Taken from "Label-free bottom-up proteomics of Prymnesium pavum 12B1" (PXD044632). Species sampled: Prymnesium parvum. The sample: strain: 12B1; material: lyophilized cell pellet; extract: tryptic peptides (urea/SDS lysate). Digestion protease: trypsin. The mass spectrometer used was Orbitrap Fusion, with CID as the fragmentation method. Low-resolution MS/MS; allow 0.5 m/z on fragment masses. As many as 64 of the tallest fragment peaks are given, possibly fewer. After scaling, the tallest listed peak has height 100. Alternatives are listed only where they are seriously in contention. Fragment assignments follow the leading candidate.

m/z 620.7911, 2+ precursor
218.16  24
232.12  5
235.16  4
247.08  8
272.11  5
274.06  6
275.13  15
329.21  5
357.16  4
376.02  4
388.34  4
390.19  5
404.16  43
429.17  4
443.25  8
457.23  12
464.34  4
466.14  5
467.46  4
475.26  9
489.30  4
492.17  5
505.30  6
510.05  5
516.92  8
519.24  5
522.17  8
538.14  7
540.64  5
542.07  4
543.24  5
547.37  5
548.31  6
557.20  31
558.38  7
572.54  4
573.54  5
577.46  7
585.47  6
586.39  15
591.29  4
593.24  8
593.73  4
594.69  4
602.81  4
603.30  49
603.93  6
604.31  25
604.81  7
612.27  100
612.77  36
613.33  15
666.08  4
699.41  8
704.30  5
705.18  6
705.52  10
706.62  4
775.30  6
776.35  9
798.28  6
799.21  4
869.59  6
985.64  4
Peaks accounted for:
* 232.12 = y2
* 443.25 = y4
* 466.14 = b4
* 519.24 = b5-H2O
* 557.20 = y5
* 558.38 = y5 isotope
* 612.77 = prec-NH3++
* 704.30 = y6
* 775.30 = y7
* 798.28 = b7
* 799.21 = b7 isotope
Putative IDs:
- EQAHAFNPNGR, probability 0.99
Monoisotopic mass: 1239.5745 Da
Precursor error: -5.5 ppm
Bonds covered: 5 of 10
Protein: Uncharacterized protein (AB1Y20_014834, A0AB34JZL4)
Species: Prymnesium parvum
Precursor neutral mass: 1239.568 Da
Residues the ladder does not order: E1-H4, P8-N9, G10-R11